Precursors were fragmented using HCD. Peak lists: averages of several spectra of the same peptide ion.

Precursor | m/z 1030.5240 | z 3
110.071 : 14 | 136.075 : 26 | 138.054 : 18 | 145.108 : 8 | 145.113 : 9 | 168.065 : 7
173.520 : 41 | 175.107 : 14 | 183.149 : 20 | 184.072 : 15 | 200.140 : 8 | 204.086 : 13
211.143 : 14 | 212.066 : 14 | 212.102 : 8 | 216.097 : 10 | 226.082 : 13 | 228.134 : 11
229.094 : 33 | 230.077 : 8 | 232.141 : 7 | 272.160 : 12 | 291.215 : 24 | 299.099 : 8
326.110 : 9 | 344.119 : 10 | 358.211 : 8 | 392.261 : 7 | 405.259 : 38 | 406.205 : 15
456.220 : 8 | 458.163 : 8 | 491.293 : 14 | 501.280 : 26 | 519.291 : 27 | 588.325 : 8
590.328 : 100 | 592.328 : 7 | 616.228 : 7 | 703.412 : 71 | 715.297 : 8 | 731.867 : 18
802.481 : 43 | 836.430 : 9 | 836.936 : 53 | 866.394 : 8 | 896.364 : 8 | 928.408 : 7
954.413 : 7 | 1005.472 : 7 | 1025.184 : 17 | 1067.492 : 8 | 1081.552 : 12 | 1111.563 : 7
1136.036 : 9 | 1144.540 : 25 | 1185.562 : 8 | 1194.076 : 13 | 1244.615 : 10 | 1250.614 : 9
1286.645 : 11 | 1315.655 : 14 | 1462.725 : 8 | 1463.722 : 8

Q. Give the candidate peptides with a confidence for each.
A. [+144.1021]-SSSLALVGTNNNDPIFAYC[+57.0215]EK[+144.1021]DNK[+144.1021] (0.99)

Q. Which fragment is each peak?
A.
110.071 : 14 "none" | 136.075 : 26 "Imm-Y" | 138.054 : 18 "none" | 145.108 : 8 "intact tag" | 145.113 : 9 "none" | 168.065 : 7 "none"
173.520 : 41 "none" | 175.107 : 14 "none" | 183.149 : 20 "internal-PI-CO" | 184.072 : 15 "none" | 200.140 : 8 "none" | 204.086 : 13 "none"
211.143 : 14 "internal-PI" | 212.066 : 14 "none" | 212.102 : 8 "none" | 216.097 : 10 "internal-TN" | 226.082 : 13 "none" | 228.134 : 11 "none"
229.094 : 33 "internal-NN" | 230.077 : 8 "internal-ND" | 232.141 : 7 "b1" | 272.160 : 12 "internal-SLA" | 291.215 : 24 "y1" | 299.099 : 8 "none"
326.110 : 9 "none" | 344.119 : 10 "internal-NND" | 358.211 : 8 "internal-PIF" | 392.261 : 7 "none" | 405.259 : 38 "y2" | 406.205 : 15 "b3"
456.220 : 8 "none" | 458.163 : 8 "internal-NNND" | 491.293 : 14 "a4" | 501.280 : 26 "b4-H2O" | 519.291 : 27 "b4" | 588.325 : 8 "none"
590.328 : 100 "b5" | 592.328 : 7 "none" | 616.228 : 7 "none" | 703.412 : 71 "b6" | 715.297 : 8 "none" | 731.867 : 18 "y9++"
802.481 : 43 "b7" | 836.430 : 9 "none" | 836.936 : 53 "y11++" | 866.394 : 8 "none" | 896.364 : 8 "none" | 928.408 : 7 "none"
954.413 : 7 "none" | 1005.472 : 7 "none" | 1025.184 : 17 "none" | 1067.492 : 8 "none" | 1081.552 : 12 "y6" | 1111.563 : 7 "none"
1136.036 : 9 "y17-NH3++" | 1144.540 : 25 "y17++" | 1185.562 : 8 "y18-NH3++" | 1194.076 : 13 "y18++" | 1244.615 : 10 "y7" | 1250.614 : 9 "y19++"
1286.645 : 11 "none" | 1315.655 : 14 "y8" | 1462.725 : 8 "y9" | 1463.722 : 8 "y9 13C"